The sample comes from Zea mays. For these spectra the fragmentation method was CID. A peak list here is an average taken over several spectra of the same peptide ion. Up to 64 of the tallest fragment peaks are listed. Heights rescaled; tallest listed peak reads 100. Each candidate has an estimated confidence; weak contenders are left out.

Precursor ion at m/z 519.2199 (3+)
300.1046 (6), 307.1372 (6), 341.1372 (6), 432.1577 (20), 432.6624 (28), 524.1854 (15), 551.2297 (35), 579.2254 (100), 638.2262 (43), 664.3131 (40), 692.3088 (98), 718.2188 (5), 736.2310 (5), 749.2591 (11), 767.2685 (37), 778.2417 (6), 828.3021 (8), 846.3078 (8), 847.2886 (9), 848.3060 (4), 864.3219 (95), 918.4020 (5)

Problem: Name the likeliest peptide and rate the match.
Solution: {"C[Carbamidomethyl]RDFLPENC[Carbamidomethyl]GC[Carbamidomethyl]K": "99%"}

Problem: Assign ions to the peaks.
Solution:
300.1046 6 b(2)-NH3
307.1372 6 y(2)
341.1372 6 int PEN
432.1577 20 b(3)
432.6624 28 y(7) 2+
524.1854 15 y(4)
551.2297 35 a(4)
579.2254 100 b(4)
638.2262 43 y(5)
664.3131 40 a(5)
692.3088 98 b(5)
718.2188 5 int PENC[Carbamidomethyl]GC[Carbamidomethyl]
736.2310 5 ?
749.2591 11 y(6)-H2O
767.2685 37 y(6)
778.2417 6 ?
828.3021 8 ?
846.3078 8 y(7)-H2O
847.2886 9 y(7)-NH3
848.3060 4 y(7)-NH3 13C
864.3219 95 y(7)
918.4020 5 b(7)

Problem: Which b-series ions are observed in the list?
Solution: b3, b4, b5 and b7.

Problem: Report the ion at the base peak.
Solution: The ion b(4) accounts for m/z 579.2254: the first 4 residues (CRDF), charge 1+.